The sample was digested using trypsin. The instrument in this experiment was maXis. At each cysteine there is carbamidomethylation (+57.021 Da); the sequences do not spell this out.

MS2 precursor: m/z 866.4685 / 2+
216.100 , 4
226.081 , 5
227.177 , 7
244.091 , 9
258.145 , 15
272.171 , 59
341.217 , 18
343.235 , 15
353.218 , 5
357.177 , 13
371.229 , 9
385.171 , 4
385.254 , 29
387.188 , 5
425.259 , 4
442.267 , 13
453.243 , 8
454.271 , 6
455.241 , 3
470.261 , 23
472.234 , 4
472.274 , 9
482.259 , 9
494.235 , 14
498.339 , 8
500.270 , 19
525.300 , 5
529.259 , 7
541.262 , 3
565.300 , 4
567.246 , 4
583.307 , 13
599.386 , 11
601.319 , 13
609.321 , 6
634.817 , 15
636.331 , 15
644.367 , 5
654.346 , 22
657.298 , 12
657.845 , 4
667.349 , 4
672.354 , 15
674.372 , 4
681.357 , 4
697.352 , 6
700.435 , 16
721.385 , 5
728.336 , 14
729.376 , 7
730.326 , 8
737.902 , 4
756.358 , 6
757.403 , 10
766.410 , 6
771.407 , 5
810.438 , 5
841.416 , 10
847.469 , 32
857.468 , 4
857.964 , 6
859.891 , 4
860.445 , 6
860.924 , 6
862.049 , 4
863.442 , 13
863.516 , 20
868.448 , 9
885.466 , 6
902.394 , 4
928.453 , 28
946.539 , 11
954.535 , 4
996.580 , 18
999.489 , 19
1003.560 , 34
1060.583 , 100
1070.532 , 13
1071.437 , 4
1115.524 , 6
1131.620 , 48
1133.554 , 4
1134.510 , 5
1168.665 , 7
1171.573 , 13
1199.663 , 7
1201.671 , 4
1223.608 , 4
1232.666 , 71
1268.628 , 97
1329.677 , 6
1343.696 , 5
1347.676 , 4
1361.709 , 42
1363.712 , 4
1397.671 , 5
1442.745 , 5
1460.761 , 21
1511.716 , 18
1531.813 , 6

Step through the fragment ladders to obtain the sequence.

The precursor has m/z 866.4685 and charge 2+, which gives a neutral mass of 1730.922 Da.

Here is the y series, read from the C-terminus and starting from water plus a proton (19.018):
y2 272.171: +253.153 = possibly P + R (order not shown)
y3 385.254: +113.083 = L/I
y4 498.339: +113.085 = L/I
y5 599.386: +101.047 = T
y6 700.435: +101.049 = T
y7 847.469: +147.034 = M(+15.99)
y8 946.539: +99.070 = V
y9 1003.560: +57.021 = G
y10 1060.583: +57.023 = G
y11 1131.620: +71.037 = A
y12 1232.666: +101.046 = T
y13 1361.709: +129.043 = E
y15 1531.813: +170.104 = possibly A + V, or G + L/I (order not shown)
From: last y ion; to: whole peptide (MH+); difference: 200.12 = possibly L/I + S, or T + V (order not shown)

b fragments, read from the N-terminus, starting with one proton (1.007):
b 258.145: +257.138 = possibly E + K, or R + T (order not shown)
b 371.229: +113.084 = L/I
b 500.270: +129.041 = E
b 601.319: +101.049 = T
b 672.354: +71.035 = A
b 729.376: +57.022 = G
b 885.466: +156.090 = possibly R, or G + V (order not shown)
b 1133.554: +248.088 = possibly M(+15.99) + T (order not shown)
b 1347.676: +214.122 = possibly L/I + T (order not shown)
b 1460.761: +113.085 = L/I
Last b ion to MH+ minus water: 253.16 = possibly P + R (order not shown)

Joining the ladders at b 258.145 and y 1531.813: 57.02 = G

That gives <200.12>GLETAGGVM[Oxidation]TTLL<253.153>; these steps do not settle the rest. Each L may be isoleucine.

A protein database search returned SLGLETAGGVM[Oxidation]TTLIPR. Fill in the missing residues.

SL weighs 200.116, for the gap of 200.12.
PR weighs 253.154, for the gap of 253.153.
Its calculated mass is 1730.924 Da, and the precursor gives 1730.922.

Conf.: confident
Peak assignments: {"y2": 272.171, "y3": 385.254, "y4": 498.339, "y5": 599.386, "y6": 700.435, "y7": 847.469, "y8": 946.539, "y9": 1003.560, "y10": 1060.583, "y11": 1131.620, "y12": 1232.666, "y13": 1361.709, "y13++": 681.357, "y14++": 737.902, "y15": 1531.813, "y15++": 766.410, "b3": 258.145, "b4": 371.229, "b5": 500.270, "b6": 601.319, "b7": 672.354, "b8": 729.376, "b10": 885.466, "b12": 1133.554, "b14": 1347.676, "b15": 1460.761, "y10-CH4SO": 996.580, "y12-CH4SO": 1168.665, "y13-H2O": 1343.696, "y15-H2O++": 757.403, "b4-H2O": 353.218, "b5-H2O": 482.259, "b6-H2O": 583.307, "b7-H2O": 654.346, "b14-H2O": 1329.677, "b15-H2O": 1442.745, "a4": 343.235, "a5": 472.274, "precursor-H2O++": 857.468, "internal LI": 227.177, "precursor-H2O++ iso1": 857.964}